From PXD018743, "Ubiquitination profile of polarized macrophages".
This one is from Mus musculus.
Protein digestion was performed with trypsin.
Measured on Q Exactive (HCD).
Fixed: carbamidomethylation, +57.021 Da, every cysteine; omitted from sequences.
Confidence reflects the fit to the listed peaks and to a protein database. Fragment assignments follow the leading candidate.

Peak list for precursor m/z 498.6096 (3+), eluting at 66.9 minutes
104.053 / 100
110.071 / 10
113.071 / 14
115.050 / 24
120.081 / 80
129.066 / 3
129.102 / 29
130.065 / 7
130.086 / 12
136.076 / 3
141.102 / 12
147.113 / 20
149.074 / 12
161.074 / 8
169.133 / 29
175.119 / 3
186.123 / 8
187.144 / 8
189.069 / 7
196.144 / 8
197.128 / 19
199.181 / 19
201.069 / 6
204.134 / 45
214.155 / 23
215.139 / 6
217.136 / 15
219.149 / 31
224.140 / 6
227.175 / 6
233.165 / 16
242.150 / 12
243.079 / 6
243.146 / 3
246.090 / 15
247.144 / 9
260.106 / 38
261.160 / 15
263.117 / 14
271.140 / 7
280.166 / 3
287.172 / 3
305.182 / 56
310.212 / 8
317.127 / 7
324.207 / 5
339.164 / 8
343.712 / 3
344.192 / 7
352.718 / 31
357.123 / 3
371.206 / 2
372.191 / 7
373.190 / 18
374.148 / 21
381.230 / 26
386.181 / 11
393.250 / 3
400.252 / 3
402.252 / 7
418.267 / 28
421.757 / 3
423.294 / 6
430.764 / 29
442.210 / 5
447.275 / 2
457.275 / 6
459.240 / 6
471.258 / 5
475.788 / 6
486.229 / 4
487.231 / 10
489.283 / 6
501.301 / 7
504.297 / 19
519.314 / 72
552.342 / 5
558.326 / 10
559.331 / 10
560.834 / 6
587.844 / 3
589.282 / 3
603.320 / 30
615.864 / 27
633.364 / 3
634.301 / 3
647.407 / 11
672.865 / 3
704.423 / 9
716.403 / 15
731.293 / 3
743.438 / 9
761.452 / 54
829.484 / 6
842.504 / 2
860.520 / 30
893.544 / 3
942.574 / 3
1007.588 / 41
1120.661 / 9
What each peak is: 104.053 = M immonium, 120.081 = F immonium, 519.314 = y(5), 305.182 = y(3), 761.452 = y(6), 204.134 = y(2), 1007.588 = y(8), 260.106 = int MQ, 219.149 = int FV-CO, 860.520 = y(7), 129.102 = y(1)-H2O, 430.764 = y(7)^2, 418.267 = y(4), 615.864 = y(10)-H2O^2, 381.230 = y(6)^2, 115.050 = b(2), 214.155 = int QI-CO, 374.148 = b(4), 147.113 = y(1), 504.297 = y(8)^2, 197.128 = int TL-H2O, 373.190 = int MQI, 233.165 = int IF-CO, 261.160 = int IF, 246.090 = b(3), 242.150 = int QI, 130.086 = y(1)-NH3, 487.231 = b(5), 558.326 = int K(gg)TLT, 247.144 = int FV, 743.438 = y(6)-H2O, 161.074 = int GM-CO, 186.123 = y(2)-H2O, 187.144 = int TL-CO, 189.069 = int GM, 501.301 = y(5)-H2O, 317.127 = int GMQ, 344.192 = int K(gg)T, 215.139 = int TL, 457.275 = int K(gg)TL, 459.240 = a(5), 560.834 = y(9)^2, 489.283 = int FVK(gg), 287.172 = y(3)-H2O, 357.123 = b(4)-NH3, 400.252 = y(4)-H2O, 421.757 = y(7)-H2O^2, 634.301 = b(6), 842.504 = y(7)-H2O
First choice: GGMQIFVK(gg)TLTGK
Confidence: 99%
Chemical formula: C66H112N18O19S | Precursor error: -0.1 ppm | Matched intensity: 71% | Cleavages seen: 11 of 12 | Neutral mass: 1492.807 Da